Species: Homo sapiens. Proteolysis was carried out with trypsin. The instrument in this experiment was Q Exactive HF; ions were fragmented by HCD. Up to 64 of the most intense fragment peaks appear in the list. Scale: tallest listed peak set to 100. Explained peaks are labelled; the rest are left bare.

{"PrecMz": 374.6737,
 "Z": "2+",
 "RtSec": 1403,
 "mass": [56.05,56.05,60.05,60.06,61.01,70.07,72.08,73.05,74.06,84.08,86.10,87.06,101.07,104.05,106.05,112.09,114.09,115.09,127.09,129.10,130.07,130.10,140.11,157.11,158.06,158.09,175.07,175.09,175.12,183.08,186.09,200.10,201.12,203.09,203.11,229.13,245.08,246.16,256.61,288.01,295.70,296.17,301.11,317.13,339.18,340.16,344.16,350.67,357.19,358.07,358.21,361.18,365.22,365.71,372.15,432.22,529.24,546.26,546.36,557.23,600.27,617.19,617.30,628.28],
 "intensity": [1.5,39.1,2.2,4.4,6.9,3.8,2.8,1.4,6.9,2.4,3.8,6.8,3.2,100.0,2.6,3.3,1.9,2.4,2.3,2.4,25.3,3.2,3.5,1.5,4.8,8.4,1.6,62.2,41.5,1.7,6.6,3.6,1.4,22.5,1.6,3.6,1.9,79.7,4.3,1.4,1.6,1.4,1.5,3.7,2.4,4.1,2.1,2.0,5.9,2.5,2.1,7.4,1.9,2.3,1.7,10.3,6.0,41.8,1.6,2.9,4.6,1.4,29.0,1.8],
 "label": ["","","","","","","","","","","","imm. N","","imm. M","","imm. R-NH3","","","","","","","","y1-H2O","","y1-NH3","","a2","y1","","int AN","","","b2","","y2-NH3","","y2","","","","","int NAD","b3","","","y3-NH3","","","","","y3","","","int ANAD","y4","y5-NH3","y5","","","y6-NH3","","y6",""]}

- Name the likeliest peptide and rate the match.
  MANADAR
ID confidence: 99%

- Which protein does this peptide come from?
  Procollagen-lysine,2-oxoglutarate 5-dioxygenase 1 (PLOD1, Q02809), residues 356 to 362.